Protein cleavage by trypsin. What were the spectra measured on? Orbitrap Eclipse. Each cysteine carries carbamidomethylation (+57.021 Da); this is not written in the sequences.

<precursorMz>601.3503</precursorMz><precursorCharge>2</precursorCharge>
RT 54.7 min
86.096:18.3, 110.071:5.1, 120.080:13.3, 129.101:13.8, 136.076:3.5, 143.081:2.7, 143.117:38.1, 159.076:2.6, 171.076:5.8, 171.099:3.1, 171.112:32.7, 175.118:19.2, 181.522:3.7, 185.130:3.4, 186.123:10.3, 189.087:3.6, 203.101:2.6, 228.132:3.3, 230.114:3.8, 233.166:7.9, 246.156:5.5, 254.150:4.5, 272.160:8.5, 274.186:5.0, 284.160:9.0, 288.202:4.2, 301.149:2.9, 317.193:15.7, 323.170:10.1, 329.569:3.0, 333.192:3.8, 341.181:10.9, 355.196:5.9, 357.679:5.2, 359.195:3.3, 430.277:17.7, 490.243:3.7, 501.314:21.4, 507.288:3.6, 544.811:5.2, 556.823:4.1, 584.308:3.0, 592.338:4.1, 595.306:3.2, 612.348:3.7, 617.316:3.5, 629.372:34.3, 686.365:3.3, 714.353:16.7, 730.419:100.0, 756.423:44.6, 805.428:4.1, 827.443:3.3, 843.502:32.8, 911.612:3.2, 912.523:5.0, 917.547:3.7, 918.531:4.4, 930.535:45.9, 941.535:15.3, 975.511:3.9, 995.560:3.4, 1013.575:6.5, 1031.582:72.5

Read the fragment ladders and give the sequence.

The precursor at m/z 601.3503, charge 2+, has a neutral mass of 1200.686 Da.

Starting from water plus a proton (19.018), the y series reads from the C-terminus:
y1 175.118: +156.100 = R
y2 246.156: +71.038 = A
y3 317.193: +71.037 = A
y4 430.277: +113.084 = L/I
y5 501.314: +71.037 = A
y6 629.372: +128.058 = Q
y7 730.419: +101.047 = T
y8 843.502: +113.083 = L/I
y9 930.535: +87.033 = S
y10 1031.582: +101.047 = T
Intact peptide (MH+) less the final y ion: 170.11 = possibly A + V, or G + L/I

The b series is read from the N-terminus and starts from a proton (1.007):
b2 171.112: +170.105 = possibly A + V, or G + L/I
b3 272.160: +101.048 = T
b4 359.195: +87.035 = S

Sequence with mass gaps: [gap 170.105]TSLTQALAAR. Any L could be I.

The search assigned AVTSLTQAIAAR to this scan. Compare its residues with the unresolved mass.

- AV: calculated 170.106, observed 170.105
The whole peptide comes to 1200.683 Da, against 1200.686 measured.

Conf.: firm
Marked peaks: 86.10 (immonium L/I) | 143.08 (internal-AA) | 143.12 (a2) | 171.08 (internal-TS-H2O) | 171.11 (b2) | 175.12 (y1) | 185.13 (internal-AI) | 189.09 (internal-TS) | 230.11 (internal-TQ) | 246.16 (y2) | 254.15 (b3-H2O) | 272.16 (b3) | 301.15 (internal-TQA) | 317.19 (y3) | 341.18 (b4-H2O) | 359.20 (b4) | 430.28 (y4) | 501.31 (y5) | 507.29 (y10-H2O²⁺) | 556.82 (y11-H2O²⁺) | 592.34 (p-H2O²⁺) | 612.35 (y6-NH3) | 629.37 (y6) | 730.42 (y7) | 843.50 (y8) | 912.52 (y9-H2O) | 930.54 (y9) | 1013.58 (y10-H2O) | 1031.58 (y10)